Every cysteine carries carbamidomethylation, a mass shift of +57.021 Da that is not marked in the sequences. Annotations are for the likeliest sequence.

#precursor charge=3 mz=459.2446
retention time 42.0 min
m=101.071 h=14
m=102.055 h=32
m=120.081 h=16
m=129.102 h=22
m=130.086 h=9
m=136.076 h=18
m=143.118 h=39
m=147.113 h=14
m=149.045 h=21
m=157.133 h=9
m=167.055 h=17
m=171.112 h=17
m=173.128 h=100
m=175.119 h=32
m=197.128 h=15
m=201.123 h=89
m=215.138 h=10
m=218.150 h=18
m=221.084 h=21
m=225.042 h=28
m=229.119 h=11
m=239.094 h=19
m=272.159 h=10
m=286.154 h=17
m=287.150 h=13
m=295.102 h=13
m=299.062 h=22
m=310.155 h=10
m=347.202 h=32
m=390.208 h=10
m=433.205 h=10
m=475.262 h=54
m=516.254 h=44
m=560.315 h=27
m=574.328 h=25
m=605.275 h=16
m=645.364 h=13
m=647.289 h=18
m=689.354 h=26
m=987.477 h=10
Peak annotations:
175.12: y1
347.20: y3
475.26: y4
574.33: y5
645.36: y6
201.12: b2
272.16: b3
987.48: y10-18
173.13: a2
101.07: imm. Q
Candidates:
* TVAVDSGTAVQATR (prob. 99%)
Elemental formula: C56H98N18O22
Theoretical neutral mass: 1374.7103 Da
Matched intensity: 40%
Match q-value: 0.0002
Precursor neutral mass: 1374.712 Da
Order not fixed by the main ion series: T1-V2, V4-T8, A12-T13

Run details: Digestion: trypsin. Instrument = Q Exactive HF; fragmentation = HCD.